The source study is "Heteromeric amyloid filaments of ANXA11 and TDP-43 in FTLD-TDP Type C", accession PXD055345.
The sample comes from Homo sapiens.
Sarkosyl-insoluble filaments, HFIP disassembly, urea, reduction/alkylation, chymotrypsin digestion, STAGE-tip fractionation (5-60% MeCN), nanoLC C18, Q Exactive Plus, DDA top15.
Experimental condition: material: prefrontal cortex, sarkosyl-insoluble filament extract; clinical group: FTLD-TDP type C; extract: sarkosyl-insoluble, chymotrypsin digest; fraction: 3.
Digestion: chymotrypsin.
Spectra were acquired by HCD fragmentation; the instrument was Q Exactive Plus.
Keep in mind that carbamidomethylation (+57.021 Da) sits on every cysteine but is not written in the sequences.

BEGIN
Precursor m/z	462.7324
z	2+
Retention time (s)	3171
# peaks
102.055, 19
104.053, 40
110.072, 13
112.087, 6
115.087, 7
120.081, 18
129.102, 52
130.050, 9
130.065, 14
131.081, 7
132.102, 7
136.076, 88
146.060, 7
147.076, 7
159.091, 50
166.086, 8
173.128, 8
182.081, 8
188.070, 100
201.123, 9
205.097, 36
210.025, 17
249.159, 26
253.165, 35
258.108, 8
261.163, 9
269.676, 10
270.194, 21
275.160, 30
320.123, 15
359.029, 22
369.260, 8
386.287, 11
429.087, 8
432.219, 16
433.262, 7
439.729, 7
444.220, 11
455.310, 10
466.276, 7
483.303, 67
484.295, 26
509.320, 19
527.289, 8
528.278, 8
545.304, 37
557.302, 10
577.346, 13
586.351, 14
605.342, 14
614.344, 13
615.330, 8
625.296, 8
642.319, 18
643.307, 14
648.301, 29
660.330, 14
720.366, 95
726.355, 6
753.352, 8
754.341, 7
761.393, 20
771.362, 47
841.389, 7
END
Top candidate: YLRTADW, 99%
Formula: C43H61N11O12 | Calculated monoisotopic mass: 923.4501 Da | Mass error: +0.1 ppm | Share of listed intensity explained: 31% | Backbone bonds with an ion: 4 of 6 | Protein: PH and SEC7 domain-containing protein 1 (PSD, A5PKW4) | Organism: Homo sapiens
Labelled peaks: 205.097 is y1 | 320.123 is y2 | 648.301 is y5 | 761.393 is y6 | 605.342 is b5 | 720.366 is b6 | 249.159 is a2 | 577.346 is a5 | 444.220 is int RTAD | 112.087 is imm. R-NH3 | 136.076 is imm. Y | 159.091 is imm. W